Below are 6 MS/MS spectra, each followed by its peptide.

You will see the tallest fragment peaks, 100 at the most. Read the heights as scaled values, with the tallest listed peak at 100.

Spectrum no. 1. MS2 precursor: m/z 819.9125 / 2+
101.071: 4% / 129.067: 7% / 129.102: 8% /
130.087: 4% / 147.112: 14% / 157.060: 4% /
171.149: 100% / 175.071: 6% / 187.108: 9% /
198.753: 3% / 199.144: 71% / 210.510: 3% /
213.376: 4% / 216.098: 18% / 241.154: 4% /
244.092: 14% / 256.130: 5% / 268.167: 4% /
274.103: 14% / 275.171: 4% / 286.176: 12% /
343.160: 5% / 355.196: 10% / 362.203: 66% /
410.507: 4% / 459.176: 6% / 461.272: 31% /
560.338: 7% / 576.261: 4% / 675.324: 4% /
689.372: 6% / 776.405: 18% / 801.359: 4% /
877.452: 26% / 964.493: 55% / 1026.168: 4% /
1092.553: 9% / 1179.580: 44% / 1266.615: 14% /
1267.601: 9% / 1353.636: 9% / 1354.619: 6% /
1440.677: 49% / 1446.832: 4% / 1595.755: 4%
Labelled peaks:
147.11,y1 +K
275.17,y2 +Q
362.20,y3 +S
461.27,y4 +V
560.34,y5 +V
776.41,y7 +SE
877.45,y8 +T
964.49,y9 +S
1092.55,y10 +Q
1179.58,y11 +S
1266.62,y12 +S
1353.64,y13 +S
1440.68,y14 +S
199.14,b2 +VV
286.18,b3 +S
675.32,b7
129.10,y1-H2O
130.09,y1-NH3
268.17,b3-H2O
355.20,b4-H2O
171.15,a2
157.06,internal SS-H2O
175.07,internal SS
187.11,internal VS
216.10,internal SQ
101.07,Imm-Q
Proposed sequence: VVSSSSQSTSEVVSQK
ID confidence: secure
Modified residues: none | Formula: C66H115N19O29

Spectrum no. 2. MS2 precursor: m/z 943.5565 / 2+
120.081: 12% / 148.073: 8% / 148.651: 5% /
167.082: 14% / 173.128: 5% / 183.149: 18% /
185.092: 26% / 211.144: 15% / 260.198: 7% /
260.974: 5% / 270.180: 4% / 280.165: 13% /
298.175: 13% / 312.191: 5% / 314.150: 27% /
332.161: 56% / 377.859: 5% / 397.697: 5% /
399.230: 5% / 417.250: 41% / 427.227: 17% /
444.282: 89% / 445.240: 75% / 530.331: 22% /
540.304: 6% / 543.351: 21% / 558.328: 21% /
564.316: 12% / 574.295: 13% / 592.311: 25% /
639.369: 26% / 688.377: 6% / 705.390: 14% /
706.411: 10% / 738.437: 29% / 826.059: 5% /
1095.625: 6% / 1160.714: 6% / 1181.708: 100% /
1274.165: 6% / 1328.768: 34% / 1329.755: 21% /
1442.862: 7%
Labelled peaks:
260.20,y2 +IK
444.28,y4 +PS
543.35,y5 +V
1181.71,y11
1328.77,y12 +F
211.14,b2 +IP
298.18,b3 +S
445.24,b4 +F
558.33,b5 +I
705.39,b6 +F
280.17,b3-H2O
427.23,b4-H2O
183.15,a2
270.18,a3
417.25,a4
530.33,a5
167.08,internal PS-H2O
185.09,internal PS
312.19,internal PLT
314.15,internal PSF-H2O
332.16,internal PSF
540.30,internal PLTDL
592.31,internal PSFIF
639.37,internal PLTDLV
120.08,Imm-F
Proposed sequence: IPSFIFPLTDLVVPSIK
ID confidence: secure
Modified residues: none | Formula: C93H148N18O23

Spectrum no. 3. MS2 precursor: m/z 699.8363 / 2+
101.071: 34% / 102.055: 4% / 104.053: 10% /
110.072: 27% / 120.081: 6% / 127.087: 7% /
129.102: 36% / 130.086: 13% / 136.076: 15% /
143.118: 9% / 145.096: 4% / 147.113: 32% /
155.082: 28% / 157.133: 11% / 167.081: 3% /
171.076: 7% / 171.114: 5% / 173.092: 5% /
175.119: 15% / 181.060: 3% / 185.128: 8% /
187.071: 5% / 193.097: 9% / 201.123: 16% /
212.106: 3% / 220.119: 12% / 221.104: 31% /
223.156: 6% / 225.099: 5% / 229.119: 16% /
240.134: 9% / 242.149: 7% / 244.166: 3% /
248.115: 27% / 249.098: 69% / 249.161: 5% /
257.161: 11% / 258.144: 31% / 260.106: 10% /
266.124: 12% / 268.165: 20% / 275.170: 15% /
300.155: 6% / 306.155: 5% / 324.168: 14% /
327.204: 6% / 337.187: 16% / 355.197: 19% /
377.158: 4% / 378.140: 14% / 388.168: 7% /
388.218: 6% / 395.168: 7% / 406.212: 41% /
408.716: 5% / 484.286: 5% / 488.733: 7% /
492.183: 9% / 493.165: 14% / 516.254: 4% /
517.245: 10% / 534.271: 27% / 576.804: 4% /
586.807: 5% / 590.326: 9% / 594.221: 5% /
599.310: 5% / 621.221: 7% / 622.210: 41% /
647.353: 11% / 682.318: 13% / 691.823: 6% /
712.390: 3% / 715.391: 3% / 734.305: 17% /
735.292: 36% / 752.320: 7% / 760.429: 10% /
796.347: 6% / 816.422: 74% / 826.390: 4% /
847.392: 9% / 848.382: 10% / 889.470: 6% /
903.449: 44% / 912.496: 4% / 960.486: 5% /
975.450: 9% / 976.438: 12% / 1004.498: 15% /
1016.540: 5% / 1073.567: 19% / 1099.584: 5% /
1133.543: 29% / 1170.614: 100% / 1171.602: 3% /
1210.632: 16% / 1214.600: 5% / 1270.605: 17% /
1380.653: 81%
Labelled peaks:
147.11,y1 +K
275.17,y2 +Q
406.21,y3 +M
534.27,y4 +Q
647.35,y5 +I
760.43,y6 +L
889.47,y7 +E
1004.50,y8 +D
1133.54,y9 +E
1270.61,y10 +H
266.12,b2 +QH
395.17,b3 +E
752.32,b6 +DEL
129.10,y1-H2O
130.09,y1-NH3
257.16,y2-H2O
258.14,y2-NH3
517.25,y4-NH3
248.12,b2-H2O
249.10,b2-NH3
377.16,b3-H2O
378.14,b3-NH3
492.18,b4-H2O
493.17,b4-NH3
621.22,b5-H2O
622.21,b5-NH3
734.31,b6-H2O
735.29,b6-NH3
847.39,b7-H2O
848.38,b7-NH3
975.45,b8-H2O
976.44,b8-NH3
101.07,a1
242.15,internal IQ
260.11,internal QM
102.06,Imm-E
104.05,Imm-M
110.07,Imm-H
Proposed sequence: QHEDELIQMQK
ID confidence: secure
Modified residues: none | Formula: C58H95N17O21S

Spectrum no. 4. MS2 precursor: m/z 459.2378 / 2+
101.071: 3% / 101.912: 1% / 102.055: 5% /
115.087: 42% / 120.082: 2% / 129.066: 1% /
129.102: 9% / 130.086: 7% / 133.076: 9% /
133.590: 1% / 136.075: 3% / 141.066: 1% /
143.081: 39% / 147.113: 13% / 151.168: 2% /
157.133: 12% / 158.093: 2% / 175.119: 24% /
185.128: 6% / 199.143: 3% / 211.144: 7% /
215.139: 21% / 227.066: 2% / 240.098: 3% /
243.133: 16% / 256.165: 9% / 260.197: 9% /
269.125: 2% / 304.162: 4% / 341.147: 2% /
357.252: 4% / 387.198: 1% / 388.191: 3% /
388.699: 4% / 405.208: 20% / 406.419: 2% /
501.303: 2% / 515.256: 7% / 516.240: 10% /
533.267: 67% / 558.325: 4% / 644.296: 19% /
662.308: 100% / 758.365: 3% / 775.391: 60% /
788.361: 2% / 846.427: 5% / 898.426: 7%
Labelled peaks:
175.12,y1 +R
304.16,y2 +E
405.21,y3 +T
533.27,y4 +Q
662.31,y5 +E
775.39,y6 +L
846.43,y7 +A
143.08,b2 +AA
256.17,b3 +L
158.09,y1-NH3
387.20,y3-H2O
515.26,y4-H2O
516.24,y4-NH3
644.30,y5-H2O
758.37,y6-NH3
115.09,a2
157.13,internal AL-CO
185.13,internal AL
215.14,internal LE-CO
243.13,internal LE
101.07,Imm-Q
102.06,Imm-E
Proposed sequence: AALEQTER
ID confidence: secure
Modified residues: none | Formula: C37H64N12O15

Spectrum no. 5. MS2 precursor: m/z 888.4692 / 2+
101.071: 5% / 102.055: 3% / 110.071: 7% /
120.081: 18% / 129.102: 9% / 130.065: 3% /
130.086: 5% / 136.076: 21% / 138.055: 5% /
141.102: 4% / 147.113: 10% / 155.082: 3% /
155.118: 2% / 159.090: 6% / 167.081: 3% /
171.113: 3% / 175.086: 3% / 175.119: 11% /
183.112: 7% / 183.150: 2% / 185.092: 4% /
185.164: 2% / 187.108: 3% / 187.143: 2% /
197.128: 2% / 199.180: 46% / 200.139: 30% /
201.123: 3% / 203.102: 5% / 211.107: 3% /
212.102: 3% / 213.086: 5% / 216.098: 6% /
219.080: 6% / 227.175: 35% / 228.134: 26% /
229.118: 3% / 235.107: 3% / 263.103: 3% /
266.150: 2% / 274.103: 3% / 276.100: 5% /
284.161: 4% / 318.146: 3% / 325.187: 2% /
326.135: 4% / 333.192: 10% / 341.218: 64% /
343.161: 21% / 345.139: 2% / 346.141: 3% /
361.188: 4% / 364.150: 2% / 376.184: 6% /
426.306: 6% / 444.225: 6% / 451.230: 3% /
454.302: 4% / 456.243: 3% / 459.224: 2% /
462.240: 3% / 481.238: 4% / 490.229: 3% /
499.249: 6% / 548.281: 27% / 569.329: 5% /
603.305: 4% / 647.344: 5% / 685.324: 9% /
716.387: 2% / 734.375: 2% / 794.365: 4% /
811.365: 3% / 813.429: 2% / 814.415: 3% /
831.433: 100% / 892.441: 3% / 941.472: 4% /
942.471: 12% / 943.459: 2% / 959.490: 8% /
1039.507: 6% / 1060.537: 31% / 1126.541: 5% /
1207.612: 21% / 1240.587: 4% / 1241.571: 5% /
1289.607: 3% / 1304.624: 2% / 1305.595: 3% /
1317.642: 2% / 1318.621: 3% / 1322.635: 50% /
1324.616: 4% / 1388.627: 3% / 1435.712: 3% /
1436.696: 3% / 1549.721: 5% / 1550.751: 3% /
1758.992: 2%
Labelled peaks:
147.11,y1 +K
333.19,y2 +W
548.28,y4 +SQ
647.34,y5 +V
734.38,y6 +S
831.43,y7 +P
959.49,y8 +Q
1060.54,y9 +T
1207.61,y10 +F
1322.64,y11 +D
1435.71,y12 +I
227.18,b2 +LI
341.22,b3 +N
454.30,b4 +I
569.33,b5 +D
129.10,y1-H2O
130.09,y1-NH3
444.23,y3-NH3
813.43,y7-H2O
814.42,y7-NH3
941.47,y8-H2O
942.47,y8-NH3
1304.62,y11-H2O
199.18,a2
426.31,a4
167.08,internal PS-H2O
185.09,internal PS
187.11,internal SV
200.14,internal IN-CO
201.12,internal ID-CO
216.10,internal SQ
228.13,internal IN
229.12,internal ID
235.11,internal DF-CO
263.10,internal DF
266.15,internal PSV-H2O
284.16,internal PSV
343.16,internal NID
346.14,internal DFT-H2O
364.15,internal DFT
376.18,internal IDF
456.24,internal INID
490.23,internal NIDF
499.25,internal PSVSQ
685.32,internal PSVSQW
101.07,Imm-Q
120.08,Imm-F
159.09,Imm-W
Proposed sequence: LINIDFTQPSVSQWK
ID confidence: secure
Modified residues: none | Formula: C82H126N20O24

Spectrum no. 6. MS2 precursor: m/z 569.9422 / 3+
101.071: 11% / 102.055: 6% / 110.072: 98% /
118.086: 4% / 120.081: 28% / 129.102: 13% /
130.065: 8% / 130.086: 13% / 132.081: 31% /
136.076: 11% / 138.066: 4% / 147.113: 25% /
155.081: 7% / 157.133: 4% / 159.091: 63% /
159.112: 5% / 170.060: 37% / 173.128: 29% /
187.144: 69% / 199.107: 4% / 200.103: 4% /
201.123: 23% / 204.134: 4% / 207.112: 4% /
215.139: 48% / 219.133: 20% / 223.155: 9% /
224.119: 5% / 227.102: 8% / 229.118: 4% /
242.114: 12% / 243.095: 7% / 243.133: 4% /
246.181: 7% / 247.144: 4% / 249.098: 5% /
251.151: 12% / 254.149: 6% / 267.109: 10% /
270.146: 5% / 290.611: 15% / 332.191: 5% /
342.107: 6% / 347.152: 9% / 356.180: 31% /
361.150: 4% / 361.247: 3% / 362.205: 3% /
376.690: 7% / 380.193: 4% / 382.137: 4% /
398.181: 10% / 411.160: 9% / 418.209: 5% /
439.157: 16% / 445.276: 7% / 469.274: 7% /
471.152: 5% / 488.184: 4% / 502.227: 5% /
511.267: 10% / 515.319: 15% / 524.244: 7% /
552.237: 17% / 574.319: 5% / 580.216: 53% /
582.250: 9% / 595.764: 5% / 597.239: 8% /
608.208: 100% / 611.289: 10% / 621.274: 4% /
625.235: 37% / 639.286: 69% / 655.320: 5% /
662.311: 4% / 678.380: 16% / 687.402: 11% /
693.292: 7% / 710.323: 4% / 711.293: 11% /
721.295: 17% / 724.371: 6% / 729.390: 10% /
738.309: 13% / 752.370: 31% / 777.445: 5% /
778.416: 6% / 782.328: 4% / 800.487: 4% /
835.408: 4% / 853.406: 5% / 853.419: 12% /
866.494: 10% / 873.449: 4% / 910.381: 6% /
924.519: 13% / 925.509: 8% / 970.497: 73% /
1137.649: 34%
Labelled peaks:
118.09,y1 +V
219.13,y2 +T
469.27,y4 +HI
729.39,y6 +PY
873.45,y8 +GS
970.50,y9 +P
488.18,b4
625.24,b5 +H
738.31,b6 +I
201.12,y2-H2O
752.37,y14-H2O²⁺
597.24,a5
710.32,a6
242.11,internal PGS
380.19,internal EHI
382.14,internal DEH
398.18,internal PYH
439.16,internal GDEH
502.23,internal PGSPY
511.27,internal PYHI
639.29,internal PGSPYH
102.06,Imm-E
110.07,Imm-H
136.08,Imm-Y
159.09,Imm-W
Proposed sequence: WGDEHIPGSPYHITV
ID confidence: secure
Modified residues: none | Formula: C79H110N20O23

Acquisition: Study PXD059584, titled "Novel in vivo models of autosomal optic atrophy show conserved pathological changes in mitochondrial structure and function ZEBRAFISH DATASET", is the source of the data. The sample was taken from Danio rerio. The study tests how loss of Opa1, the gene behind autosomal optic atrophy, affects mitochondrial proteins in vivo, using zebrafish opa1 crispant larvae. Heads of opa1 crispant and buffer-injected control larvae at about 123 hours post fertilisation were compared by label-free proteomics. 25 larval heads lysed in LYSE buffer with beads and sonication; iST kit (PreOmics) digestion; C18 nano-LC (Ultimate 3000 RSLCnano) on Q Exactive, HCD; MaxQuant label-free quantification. Enzyme: trypsin. Recorded on Q Exactive. Fragment m/z values are singly charged equivalents where a charge could be assigned, and as recorded otherwise.